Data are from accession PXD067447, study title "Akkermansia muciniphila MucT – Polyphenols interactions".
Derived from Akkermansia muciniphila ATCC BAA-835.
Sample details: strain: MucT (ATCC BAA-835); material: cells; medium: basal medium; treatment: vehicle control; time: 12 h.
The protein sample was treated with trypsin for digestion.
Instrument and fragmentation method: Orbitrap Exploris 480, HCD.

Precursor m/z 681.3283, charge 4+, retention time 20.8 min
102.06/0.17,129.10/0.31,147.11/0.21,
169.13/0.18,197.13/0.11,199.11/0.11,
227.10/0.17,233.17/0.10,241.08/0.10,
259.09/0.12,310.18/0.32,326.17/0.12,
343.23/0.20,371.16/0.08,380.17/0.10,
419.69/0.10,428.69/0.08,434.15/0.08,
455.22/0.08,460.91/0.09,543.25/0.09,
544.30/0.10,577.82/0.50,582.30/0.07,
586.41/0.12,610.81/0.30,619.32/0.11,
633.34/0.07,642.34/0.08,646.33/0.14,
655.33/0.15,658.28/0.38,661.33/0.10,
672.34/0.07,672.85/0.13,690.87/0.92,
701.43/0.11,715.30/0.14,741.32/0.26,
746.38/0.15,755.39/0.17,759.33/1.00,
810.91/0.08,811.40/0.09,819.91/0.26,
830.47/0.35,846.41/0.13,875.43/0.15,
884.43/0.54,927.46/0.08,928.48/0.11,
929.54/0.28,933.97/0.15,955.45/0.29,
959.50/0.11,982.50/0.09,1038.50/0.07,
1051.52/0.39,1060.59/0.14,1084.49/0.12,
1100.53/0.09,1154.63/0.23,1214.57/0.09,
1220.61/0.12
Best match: RQEEDTPVEEEPEPEGRFPQPVK 99%
Error: -1.5 ppm | Explained intensity: 68% | Protein's organism: Akkermansia muciniphila | Neutral mass: 2721.284 Da | Residues the ladder does not order: R1-E4, P14-Q20, P21-V22
Peak labels: 102.06 [immonium E] | 129.10 [y1-H2O] | 147.11 [y1] | 169.13 [int. PV-CO] | 197.13 [int. PV] | 199.11 [int. TP] | 227.10 [int. EP] | 241.08 [int. EE-H2O] | 259.09 [int. EE] | 326.17 [int. PVE] | 343.23 [y3] | 371.16 [b6-H2O^2] | 380.17 [b6^2] | 419.69 [b7-H2O^2] | 428.69 [b7^2] | 455.22 [int. PVEE] | 460.91 [y12^3] | 543.25 [b4] | 577.82 [y10^2] | 633.34 [y11-H2O^2] | 642.34 [y11^2] | 655.33 [y17^3] | 658.28 [b5] | 690.87 [y12^2] | 741.32 [b6-H2O] | 746.38 [y13-H2O^2] | 755.39 [y13^2] | 759.33 [b6] | 810.91 [y14-H2O^2] | 811.40 [y14-NH3^2] | 819.91 [y14^2] | 875.43 [y15-H2O^2] | 884.43 [y15^2] | 933.97 [y16^2] | 955.45 [b8] | 982.50 [y17^2] | 1084.49 [b9] | 1154.63 [y10]
Probably co-isolated: AAGCMVEDGKILR, charge 2, m/z 681.85; its peaks: 434.15 [b5] | 586.41 [y5] | 701.43 [y6] | 830.47 [y7] | 929.54 [y8] | 1060.59 [y9] | 1220.61 [y11]